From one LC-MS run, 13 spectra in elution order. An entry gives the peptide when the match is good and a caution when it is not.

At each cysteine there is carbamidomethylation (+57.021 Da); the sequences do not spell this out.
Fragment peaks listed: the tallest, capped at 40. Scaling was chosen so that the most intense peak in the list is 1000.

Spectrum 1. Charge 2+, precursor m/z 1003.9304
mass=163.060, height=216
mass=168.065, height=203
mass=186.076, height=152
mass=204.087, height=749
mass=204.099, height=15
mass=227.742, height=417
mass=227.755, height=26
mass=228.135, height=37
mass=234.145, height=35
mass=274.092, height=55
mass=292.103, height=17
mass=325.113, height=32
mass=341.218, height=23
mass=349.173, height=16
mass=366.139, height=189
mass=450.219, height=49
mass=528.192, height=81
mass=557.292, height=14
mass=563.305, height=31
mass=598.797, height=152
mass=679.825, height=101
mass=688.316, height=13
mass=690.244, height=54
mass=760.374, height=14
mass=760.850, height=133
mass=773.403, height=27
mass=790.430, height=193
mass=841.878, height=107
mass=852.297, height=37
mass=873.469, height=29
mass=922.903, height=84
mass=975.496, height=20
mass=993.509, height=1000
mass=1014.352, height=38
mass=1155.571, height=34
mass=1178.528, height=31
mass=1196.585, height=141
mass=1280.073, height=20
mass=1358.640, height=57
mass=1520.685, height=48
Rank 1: LNLTDSK, glycosylated (about 1216 Da of glycan, composition uncertain)
Probability correct: 0.90
Measured neutral mass: 2005.846 Da
Peak assignments: [(234.145, "y2"), (349.173, "y3"), (450.219, "y4"), (563.305, "y5"), (228.135, "b2"), (341.218, "b3"), (557.292, "b5"), (168.065, "ox HexNAc-2H2O"), (186.076, "ox HexNAc-H2O"), (204.087, "ox HexNAc"), (366.139, "ox HexHexNAc"), (528.192, "ox Hex2HexNAc"), (598.797, "Y2(2+)"), (679.825, "Y3(2+)"), (760.850, "Y4(2+)"), (790.430, "Y0"), (841.878, "Y5(2+)"), (993.509, "Y1"), (1196.585, "Y2"), (1358.640, "Y3"), (1520.685, "Y4")]

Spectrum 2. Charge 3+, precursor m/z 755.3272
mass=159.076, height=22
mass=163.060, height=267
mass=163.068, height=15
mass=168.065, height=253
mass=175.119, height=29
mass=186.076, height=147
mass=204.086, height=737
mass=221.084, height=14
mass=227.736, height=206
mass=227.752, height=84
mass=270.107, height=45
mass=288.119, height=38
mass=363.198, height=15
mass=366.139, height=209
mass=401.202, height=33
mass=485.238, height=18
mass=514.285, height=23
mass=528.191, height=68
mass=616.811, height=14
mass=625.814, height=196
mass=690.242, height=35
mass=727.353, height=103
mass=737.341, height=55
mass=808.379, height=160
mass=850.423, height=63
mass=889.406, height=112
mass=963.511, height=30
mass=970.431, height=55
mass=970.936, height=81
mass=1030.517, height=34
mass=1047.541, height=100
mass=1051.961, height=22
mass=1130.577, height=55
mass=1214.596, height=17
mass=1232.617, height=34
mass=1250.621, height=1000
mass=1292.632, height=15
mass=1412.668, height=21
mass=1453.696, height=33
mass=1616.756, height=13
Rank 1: GTEILGN[Glycan:HexNAc2Hex5]STR
Probability correct: 0.90
Elemental formula: C88H150N16O52 | Measured neutral mass: 2262.960 Da | Residues the ladder does not order: G1-T2, G6-N7, S8-T9
Peak assignments: [(175.119, "y1"), (363.198, "y3"), (159.076, "b2"), (288.119, "b3"), (401.202, "b4"), (514.285, "b5"), (270.107, "b3-H2O"), (168.065, "ox HexNAc-2H2O"), (186.076, "ox HexNAc-H2O"), (204.086, "ox HexNAc"), (366.139, "ox HexHexNAc"), (485.238, "Y2(3+)"), (528.191, "ox Hex2HexNAc"), (625.814, "Y1(2+)"), (727.353, "Y2(2+)"), (808.379, "Y3(2+)"), (889.406, "Y4(2+)"), (970.431, "Y5(2+)"), (1047.541, "Y0"), (1250.621, "Y1"), (1453.696, "Y2"), (970.936, "Y5(2+) isotope")]

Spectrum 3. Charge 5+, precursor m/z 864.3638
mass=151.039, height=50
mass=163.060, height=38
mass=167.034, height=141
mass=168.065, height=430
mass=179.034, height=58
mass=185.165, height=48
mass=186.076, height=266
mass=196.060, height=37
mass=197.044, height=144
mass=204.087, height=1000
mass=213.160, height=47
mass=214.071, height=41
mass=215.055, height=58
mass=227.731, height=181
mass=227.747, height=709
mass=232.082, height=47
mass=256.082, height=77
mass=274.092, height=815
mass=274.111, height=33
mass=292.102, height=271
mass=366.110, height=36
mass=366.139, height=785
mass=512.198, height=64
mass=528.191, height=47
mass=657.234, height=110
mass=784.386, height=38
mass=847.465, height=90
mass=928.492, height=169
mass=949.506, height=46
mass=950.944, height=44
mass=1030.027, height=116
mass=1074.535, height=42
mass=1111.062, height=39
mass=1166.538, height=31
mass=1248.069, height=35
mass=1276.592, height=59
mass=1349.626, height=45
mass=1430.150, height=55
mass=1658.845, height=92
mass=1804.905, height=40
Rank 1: not identified
Measured neutral mass: 4316.783 Da

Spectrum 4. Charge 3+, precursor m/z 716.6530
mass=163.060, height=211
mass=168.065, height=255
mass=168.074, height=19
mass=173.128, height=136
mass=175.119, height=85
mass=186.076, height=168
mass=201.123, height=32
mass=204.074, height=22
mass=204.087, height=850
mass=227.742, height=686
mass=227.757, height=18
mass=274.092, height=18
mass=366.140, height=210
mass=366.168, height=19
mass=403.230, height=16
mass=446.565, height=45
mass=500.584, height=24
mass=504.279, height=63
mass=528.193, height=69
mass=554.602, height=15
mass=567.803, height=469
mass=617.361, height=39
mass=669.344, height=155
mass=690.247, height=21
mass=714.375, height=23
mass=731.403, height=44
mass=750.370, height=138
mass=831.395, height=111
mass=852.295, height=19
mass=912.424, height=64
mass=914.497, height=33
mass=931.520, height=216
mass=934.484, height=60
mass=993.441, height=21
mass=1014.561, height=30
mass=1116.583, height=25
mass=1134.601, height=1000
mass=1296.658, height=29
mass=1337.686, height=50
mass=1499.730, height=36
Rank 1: SIN[Glycan:HexNAc2Hex5]LTLDR
Probability correct: 0.90
Elemental formula: C85H146N14O49 | Measured neutral mass: 2146.937 Da | Residues the ladder does not order: S1-I2, L6-D7
Peak assignments: [(175.119, "y1"), (403.230, "y3"), (504.279, "y4"), (617.361, "y5"), (731.403, "y6"), (201.123, "b2"), (714.375, "y6-NH3"), (173.128, "a2"), (168.065, "ox HexNAc-2H2O"), (186.076, "ox HexNAc-H2O"), (204.087, "ox HexNAc"), (366.140, "ox HexHexNAc"), (446.565, "Y2(3+)"), (500.584, "Y3(3+)"), (528.193, "ox Hex2HexNAc"), (554.602, "Y4(3+)"), (567.803, "Y1(2+)"), (669.344, "Y2(2+)"), (750.370, "Y3(2+)"), (831.395, "Y4(2+)"), (912.424, "Y5(2+)"), (931.520, "Y0"), (1134.601, "Y1"), (1337.686, "Y2"), (1499.730, "Y3")]

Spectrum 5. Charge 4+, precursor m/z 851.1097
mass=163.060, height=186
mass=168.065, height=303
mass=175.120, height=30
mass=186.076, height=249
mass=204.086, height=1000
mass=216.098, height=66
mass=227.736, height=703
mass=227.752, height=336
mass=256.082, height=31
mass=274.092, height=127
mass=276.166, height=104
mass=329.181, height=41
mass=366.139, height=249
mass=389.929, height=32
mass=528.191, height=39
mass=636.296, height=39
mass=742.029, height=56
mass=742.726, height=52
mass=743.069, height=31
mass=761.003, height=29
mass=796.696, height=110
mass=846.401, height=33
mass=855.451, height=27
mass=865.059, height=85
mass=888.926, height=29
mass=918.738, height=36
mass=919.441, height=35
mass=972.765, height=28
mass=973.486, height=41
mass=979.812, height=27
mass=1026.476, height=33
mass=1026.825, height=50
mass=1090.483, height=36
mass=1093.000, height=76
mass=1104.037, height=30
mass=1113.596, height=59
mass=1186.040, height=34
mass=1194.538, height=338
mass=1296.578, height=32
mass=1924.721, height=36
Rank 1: SQLVN[Glycan:HexNAc2Hex5]ETHWQYYGTSDTR
Probability correct: 0.90
Elemental formula: C141H213N29O68 | Measured neutral mass: 3400.410 Da | Residues the ladder does not order: S1-Q2, V4-W9, Q10-Y12, G13-D16
Peak assignments: [(175.120, "y1"), (276.166, "y2"), (636.296, "y6"), (1090.483, "y9"), (216.098, "b2"), (329.181, "b3"), (168.065, "ox HexNAc-2H2O"), (186.076, "ox HexNAc-H2O"), (204.086, "ox HexNAc"), (366.139, "ox HexHexNAc"), (528.191, "ox Hex2HexNAc"), (796.696, "Y1(3+)"), (1093.000, "Y0(2+)"), (1194.538, "Y1(2+)")]

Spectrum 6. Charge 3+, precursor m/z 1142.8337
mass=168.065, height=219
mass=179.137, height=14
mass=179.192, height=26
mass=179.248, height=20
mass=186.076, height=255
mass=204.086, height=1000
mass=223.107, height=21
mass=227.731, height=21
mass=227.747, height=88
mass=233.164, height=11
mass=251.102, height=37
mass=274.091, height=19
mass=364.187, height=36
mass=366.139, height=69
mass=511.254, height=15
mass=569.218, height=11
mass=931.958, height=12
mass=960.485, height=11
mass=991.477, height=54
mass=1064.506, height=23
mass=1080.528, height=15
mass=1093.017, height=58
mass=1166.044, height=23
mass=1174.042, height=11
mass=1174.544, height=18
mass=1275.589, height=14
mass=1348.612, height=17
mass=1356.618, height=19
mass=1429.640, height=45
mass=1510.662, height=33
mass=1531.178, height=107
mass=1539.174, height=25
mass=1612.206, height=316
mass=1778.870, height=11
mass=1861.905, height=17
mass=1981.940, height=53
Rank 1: SYIFIYDGNKN[Glycan:HexNAc5Hex3Fuc1]STTR
Probability correct: 0.90
Elemental formula: C143H224N26O70 | Measured neutral mass: 3425.479 Da | Residues the ladder does not order: S1-Y2, I5-R15
Peak assignments: [(251.102, "b2"), (364.187, "b3"), (511.254, "b4"), (223.107, "a2"), (168.065, "ox HexNAc-2H2O"), (186.076, "ox HexNAc-H2O"), (204.086, "ox HexNAc"), (366.139, "ox HexHexNAc"), (991.477, "Y1(2+)"), (1064.506, "Y1+Fuc(2+)"), (1093.017, "Y2(2+)"), (1166.044, "Y2+Fuc(2+)"), (1174.042, "Y3(2+)"), (1778.870, "Y0"), (1981.940, "Y1"), (1174.544, "Y3(2+) isotope")]

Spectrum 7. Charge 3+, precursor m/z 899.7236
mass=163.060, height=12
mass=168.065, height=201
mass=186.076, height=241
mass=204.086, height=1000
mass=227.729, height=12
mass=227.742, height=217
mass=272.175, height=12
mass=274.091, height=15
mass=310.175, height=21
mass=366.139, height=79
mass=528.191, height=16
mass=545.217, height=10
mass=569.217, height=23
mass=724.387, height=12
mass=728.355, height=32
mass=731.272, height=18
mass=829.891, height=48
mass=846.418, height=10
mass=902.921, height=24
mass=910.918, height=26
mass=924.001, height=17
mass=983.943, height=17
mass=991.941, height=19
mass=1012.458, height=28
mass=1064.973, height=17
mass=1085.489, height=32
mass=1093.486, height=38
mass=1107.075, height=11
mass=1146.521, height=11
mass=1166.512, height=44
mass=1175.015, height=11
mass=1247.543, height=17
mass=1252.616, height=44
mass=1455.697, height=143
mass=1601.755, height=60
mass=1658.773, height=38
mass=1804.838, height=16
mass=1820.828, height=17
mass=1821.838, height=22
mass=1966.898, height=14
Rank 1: WIN[Glycan:HexNAc4Hex3Fuc1]DTDVVYK
Probability correct: 0.90
Elemental formula: C114H177N17O57 | Measured neutral mass: 2696.149 Da | Residues the ladder does not order: W1-D4, T5-V8, Y9-K10
Peak assignments: [(310.175, "y2"), (724.387, "y6"), (272.175, "a2"), (168.065, "ox HexNAc-2H2O"), (186.076, "ox HexNAc-H2O"), (204.086, "ox HexNAc"), (366.139, "ox HexHexNAc"), (528.191, "ox Hex2HexNAc"), (728.355, "Y1(2+)"), (829.891, "Y2(2+)"), (902.921, "Y2+Fuc(2+)"), (910.918, "Y3(2+)"), (991.941, "Y4(2+)"), (1252.616, "Y0"), (1455.697, "Y1"), (1601.755, "Y1+Fuc"), (1658.773, "Y2"), (1804.838, "Y2+Fuc"), (1820.828, "Y3"), (1821.838, "Y3 isotope")]

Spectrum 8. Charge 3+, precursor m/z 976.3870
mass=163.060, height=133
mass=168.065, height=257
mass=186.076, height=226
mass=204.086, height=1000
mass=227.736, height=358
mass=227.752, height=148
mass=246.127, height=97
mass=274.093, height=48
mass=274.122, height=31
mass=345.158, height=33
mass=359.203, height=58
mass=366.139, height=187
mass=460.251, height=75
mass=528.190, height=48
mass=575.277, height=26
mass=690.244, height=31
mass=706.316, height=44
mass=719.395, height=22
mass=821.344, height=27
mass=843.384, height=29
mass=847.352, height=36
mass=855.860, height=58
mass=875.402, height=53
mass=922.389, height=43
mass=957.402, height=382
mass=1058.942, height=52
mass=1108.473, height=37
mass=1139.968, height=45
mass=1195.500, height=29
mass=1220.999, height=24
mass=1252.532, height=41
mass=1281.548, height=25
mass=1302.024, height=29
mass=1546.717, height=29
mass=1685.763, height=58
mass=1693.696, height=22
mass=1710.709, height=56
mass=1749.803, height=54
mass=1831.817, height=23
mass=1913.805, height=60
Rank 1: CLAN[Glycan:HexNAc2Hex5]GSWTDMDTPSR
Probability correct: 0.90
Elemental formula: C115H183N23O61S2 | Measured neutral mass: 2926.139 Da | Residues the ladder does not order: C1-L2, P13-R15
Peak assignments: [(359.203, "y3"), (460.251, "y4"), (575.277, "y5"), (706.316, "y6"), (821.344, "y7"), (922.389, "y8"), (1108.473, "y9"), (1195.500, "y10"), (1252.532, "y11"), (274.122, "b2"), (345.158, "b3"), (246.127, "a2"), (168.065, "ox HexNAc-2H2O"), (186.076, "ox HexNAc-H2O"), (204.086, "ox HexNAc"), (366.139, "ox HexHexNAc"), (528.190, "ox Hex2HexNAc"), (855.860, "Y0(2+)"), (957.402, "Y1(2+)"), (1058.942, "Y2(2+)"), (1139.968, "Y3(2+)"), (1220.999, "Y4(2+)"), (1302.024, "Y5(2+)"), (1710.709, "Y0"), (1913.805, "Y1")]

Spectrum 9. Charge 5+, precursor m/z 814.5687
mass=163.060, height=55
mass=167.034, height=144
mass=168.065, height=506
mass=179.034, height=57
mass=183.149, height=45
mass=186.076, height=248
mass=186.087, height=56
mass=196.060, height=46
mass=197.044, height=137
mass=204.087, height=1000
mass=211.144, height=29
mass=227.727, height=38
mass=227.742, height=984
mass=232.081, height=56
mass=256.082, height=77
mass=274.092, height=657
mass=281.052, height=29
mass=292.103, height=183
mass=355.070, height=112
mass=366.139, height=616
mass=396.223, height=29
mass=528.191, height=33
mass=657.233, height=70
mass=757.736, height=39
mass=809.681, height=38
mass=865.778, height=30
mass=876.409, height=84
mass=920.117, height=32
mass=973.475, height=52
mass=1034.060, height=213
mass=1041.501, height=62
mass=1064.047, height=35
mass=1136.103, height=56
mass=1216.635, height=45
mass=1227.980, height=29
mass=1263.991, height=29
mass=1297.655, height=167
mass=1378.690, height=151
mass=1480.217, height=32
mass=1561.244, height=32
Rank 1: no reliable match
Measured neutral mass: 4067.807 Da

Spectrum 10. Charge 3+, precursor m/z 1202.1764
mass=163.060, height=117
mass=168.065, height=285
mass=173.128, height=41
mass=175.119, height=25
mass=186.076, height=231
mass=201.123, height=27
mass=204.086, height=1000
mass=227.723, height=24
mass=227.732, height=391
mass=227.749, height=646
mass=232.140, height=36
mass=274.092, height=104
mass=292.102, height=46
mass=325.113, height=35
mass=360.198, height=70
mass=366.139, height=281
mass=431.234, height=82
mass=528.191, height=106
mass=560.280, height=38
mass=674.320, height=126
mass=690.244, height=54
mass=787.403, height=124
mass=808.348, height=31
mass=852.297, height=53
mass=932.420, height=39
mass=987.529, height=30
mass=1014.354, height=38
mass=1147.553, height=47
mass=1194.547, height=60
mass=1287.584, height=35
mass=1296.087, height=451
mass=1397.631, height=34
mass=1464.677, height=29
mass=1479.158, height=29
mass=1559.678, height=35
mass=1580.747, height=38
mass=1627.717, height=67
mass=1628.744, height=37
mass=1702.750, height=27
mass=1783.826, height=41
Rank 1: SLSNENYGVYNCSIINEAGAGR, glycosylated (about 1216 Da of glycan, composition uncertain)
Probability correct: 0.90
Measured neutral mass: 3603.507 Da
Peak assignments: [(175.119, "y1"), (232.140, "y2"), (360.198, "y4"), (431.234, "y5"), (560.280, "y6"), (674.320, "y7"), (787.403, "y8"), (987.529, "y10"), (1147.553, "y11"), (1580.747, "y15"), (201.123, "b2"), (808.348, "b7"), (173.128, "a2"), (168.065, "ox HexNAc-2H2O"), (186.076, "ox HexNAc-H2O"), (204.086, "ox HexNAc"), (366.139, "ox HexHexNAc"), (528.191, "ox Hex2HexNAc"), (1194.547, "Y0(2+)"), (1296.087, "Y1(2+)"), (1397.631, "Y2(2+)"), (1559.678, "Y4(2+)")]

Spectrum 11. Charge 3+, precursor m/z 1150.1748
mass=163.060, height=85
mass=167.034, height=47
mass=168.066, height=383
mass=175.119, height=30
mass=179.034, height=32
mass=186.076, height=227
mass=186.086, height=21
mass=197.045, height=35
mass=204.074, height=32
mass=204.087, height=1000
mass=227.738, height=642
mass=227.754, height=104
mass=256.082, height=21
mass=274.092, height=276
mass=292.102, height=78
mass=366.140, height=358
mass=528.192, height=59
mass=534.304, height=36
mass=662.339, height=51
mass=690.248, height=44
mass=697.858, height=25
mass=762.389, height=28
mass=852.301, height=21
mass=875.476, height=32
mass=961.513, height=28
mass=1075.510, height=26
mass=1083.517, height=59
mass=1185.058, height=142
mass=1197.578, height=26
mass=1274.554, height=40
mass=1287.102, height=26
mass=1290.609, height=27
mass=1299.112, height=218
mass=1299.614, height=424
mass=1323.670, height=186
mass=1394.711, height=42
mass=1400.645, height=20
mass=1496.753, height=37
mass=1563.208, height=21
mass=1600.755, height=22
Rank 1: LDPPCTNTTAPSTYLNNPYVR carrying about 1054 Da of N-glycan of unsettled composition
Probability correct: 0.90
Measured neutral mass: 3447.503 Da
Peak assignments: [(175.119, "y1"), (534.304, "y4"), (762.389, "y6"), (875.476, "y7"), (1323.670, "y11"), (662.339, "y11(2+)"), (1394.711, "y12"), (697.858, "y12(2+)"), (1083.517, "y19(2+)"), (168.066, "ox HexNAc-2H2O"), (186.076, "ox HexNAc-H2O"), (204.087, "ox HexNAc"), (366.140, "ox HexHexNAc"), (528.192, "ox Hex2HexNAc"), (1197.578, "Y0(2+)"), (1299.112, "Y1(2+)"), (1400.645, "Y2(2+)"), (1299.614, "Y1(2+) isotope")]

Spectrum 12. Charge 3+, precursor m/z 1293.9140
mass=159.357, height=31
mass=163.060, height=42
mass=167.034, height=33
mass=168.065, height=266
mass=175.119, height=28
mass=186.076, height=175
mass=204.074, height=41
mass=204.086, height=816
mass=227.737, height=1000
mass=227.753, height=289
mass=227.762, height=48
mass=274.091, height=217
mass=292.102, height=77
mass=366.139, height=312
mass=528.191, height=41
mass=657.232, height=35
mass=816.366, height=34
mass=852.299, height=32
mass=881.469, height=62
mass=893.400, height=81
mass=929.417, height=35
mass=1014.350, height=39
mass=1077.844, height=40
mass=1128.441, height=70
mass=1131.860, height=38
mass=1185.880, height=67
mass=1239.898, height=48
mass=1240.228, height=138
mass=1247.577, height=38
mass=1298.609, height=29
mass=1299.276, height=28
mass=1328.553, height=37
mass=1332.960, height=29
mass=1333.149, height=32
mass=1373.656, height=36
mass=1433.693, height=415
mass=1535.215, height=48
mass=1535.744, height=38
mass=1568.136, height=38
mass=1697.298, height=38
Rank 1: unassigned
Measured neutral mass: 3878.720 Da

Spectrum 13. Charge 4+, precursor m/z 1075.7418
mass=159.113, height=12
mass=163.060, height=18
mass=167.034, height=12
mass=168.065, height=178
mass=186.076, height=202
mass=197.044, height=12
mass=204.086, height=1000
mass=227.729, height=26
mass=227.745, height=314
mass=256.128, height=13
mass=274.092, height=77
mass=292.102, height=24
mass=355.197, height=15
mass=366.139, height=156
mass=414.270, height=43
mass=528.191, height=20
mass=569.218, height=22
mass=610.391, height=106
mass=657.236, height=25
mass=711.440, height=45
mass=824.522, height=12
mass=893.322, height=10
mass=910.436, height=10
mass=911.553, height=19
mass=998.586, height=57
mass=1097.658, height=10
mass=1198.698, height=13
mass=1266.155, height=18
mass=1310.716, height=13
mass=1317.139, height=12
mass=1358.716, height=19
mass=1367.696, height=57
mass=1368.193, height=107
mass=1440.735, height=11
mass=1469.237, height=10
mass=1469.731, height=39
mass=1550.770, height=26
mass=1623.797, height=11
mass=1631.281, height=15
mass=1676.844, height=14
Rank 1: SVSVAAGDSATLNCTVSSLTPVGPIK plus an N-glycan near 1769 Da; its composition is open
Probability correct: 0.90
Measured neutral mass: 4298.938 Da
Peak assignments: [(414.270, "y4"), (610.391, "y6"), (711.440, "y7"), (824.522, "y8"), (911.553, "y9"), (998.586, "y10"), (1097.658, "y11"), (1198.698, "y12"), (256.128, "b3-H2O"), (355.197, "b4-H2O"), (159.113, "a2"), (168.065, "ox HexNAc-2H2O"), (186.076, "ox HexNAc-H2O"), (204.086, "ox HexNAc"), (366.139, "ox HexHexNAc"), (528.191, "ox Hex2HexNAc"), (1266.155, "Y0(2+)"), (1367.696, "Y1(2+)"), (1469.237, "Y2(2+)"), (1631.281, "Y4(2+)"), (1368.193, "Y1(2+) isotope")]

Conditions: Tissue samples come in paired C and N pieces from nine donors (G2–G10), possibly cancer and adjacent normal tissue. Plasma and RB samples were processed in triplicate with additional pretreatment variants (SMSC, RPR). Digestion protease: trypsin. Fragment ions were generated by HCD.